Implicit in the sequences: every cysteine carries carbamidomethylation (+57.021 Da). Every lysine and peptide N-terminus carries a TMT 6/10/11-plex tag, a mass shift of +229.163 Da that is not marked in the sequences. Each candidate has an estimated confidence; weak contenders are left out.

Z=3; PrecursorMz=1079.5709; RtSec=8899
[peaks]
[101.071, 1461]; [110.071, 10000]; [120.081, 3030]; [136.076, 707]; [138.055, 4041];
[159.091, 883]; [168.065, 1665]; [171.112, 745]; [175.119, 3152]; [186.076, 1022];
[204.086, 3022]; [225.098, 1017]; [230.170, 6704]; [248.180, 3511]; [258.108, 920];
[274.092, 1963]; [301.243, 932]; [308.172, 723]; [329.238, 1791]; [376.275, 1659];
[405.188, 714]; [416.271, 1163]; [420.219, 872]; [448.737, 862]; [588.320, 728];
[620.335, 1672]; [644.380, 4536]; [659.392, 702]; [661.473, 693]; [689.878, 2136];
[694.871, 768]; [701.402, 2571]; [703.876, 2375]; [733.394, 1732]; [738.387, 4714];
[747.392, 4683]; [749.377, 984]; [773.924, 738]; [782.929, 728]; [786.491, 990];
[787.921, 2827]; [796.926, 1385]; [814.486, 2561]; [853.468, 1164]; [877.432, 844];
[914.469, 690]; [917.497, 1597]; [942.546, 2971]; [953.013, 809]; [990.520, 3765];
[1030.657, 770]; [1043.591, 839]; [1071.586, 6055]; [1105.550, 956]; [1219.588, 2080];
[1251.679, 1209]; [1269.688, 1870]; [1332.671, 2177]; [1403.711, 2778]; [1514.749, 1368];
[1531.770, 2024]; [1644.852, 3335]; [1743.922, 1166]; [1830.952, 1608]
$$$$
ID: VSLDGLQEPTHSVLQALNDLQESLTGSR
Match confidence: very high, 99%
Monoisotopic mass: 3235.6887 Da
Error: +0.7 ppm
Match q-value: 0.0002
Source protein: Armadillo repeat-containing protein 6 (Armc6, Q8BNU0)
Protein positions: 54-81
Measured neutral mass: 3235.691 Da
Annotated peaks: 101.07 Imm-Q | 110.07 Imm-H | 171.11 internal GL | 175.12 y(1) | 225.10 internal HS | 230.17 tag ion | 258.11 internal QE | 301.24 a(1) | 329.24 b(1) | 416.27 b(2) | 420.22 y(4) | 620.34 y(6) | 644.38 b(4) | 694.87 b(11)-H2O(2+) | 701.40 b(5) | 703.88 b(11)(2+) | 738.39 b(12)-H2O(2+) | 747.39 b(12)(2+) | 749.38 y(7) | 786.49 a(6) | 787.92 b(13)-H2O(2+) | 796.93 b(13)(2+) | 814.49 b(6) | 853.47 b(14)(2+) | 877.43 y(8) | 917.50 b(15)(2+) | 942.55 b(7) | 953.01 b(16)(2+) | 990.52 y(9) | 1043.59 a(8) | 1071.59 b(8) | 1105.55 y(10) | 1219.59 y(11) | 1251.68 b(10)-H2O | 1269.69 b(10) | 1332.67 y(12) | 1403.71 y(13) | 1514.75 y(14)-NH3 | 1531.77 y(14) | 1644.85 y(15) | 1743.92 y(16) | 1830.95 y(17)

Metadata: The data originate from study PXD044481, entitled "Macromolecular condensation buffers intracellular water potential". Organism(s): Mus musculus. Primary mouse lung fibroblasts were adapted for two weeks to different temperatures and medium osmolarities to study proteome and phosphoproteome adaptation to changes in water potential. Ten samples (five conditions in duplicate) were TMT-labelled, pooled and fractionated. Sample conditions: material: primary lung fibroblasts; tmt channels: control, hypoosmotic, hyperosmotic, low temperature, high temperature (duplicates) mixed in one run. Proteolytic enzyme: trypsin. Tandem mass spectra were obtained on Q Exactive by means of HCD fragmentation.